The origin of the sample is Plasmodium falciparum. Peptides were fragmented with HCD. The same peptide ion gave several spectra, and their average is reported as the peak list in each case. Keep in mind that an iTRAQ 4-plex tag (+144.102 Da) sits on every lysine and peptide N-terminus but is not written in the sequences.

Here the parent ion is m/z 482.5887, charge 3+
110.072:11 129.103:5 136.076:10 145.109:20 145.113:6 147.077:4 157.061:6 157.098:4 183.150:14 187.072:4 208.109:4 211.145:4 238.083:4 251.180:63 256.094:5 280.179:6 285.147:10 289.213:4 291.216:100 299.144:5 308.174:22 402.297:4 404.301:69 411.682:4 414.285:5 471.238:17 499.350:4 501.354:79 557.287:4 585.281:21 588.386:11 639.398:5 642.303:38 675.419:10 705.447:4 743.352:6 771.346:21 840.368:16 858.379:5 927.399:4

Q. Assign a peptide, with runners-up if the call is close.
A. {"YYNGESSPLK": "99%"}

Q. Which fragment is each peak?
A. 291.216 y1 | 404.301 y2 | 501.354 y3 | 251.180 y3++ | 588.386 y4 | 675.419 y5 | 308.174 b1 | 471.238 b2 | 585.281 b3 | 642.303 b4 | 771.346 b5 | 858.379 b6 | 840.368 b6-H2O | 927.399 b7-H2O | 280.179 a1 | 557.287 a3 | 743.352 a5 | 183.150 int(PL-CO) | 187.072 int(GE) | 211.145 int(PL) | 136.076 imm. Y | 145.109 tag ion

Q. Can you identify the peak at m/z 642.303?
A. The ion observed at m/z 642.303 is b4. It represents the first 4 residues (YYNG), charge 1+.

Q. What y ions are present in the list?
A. y1, y2, y3, y4 and y5.

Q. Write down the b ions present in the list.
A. b1, b2, b3, b4, b5 and b6.

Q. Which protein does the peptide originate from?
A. Merozoite surface protein 1 (MSP1, Q8I0U8), residues 1144 to 1153.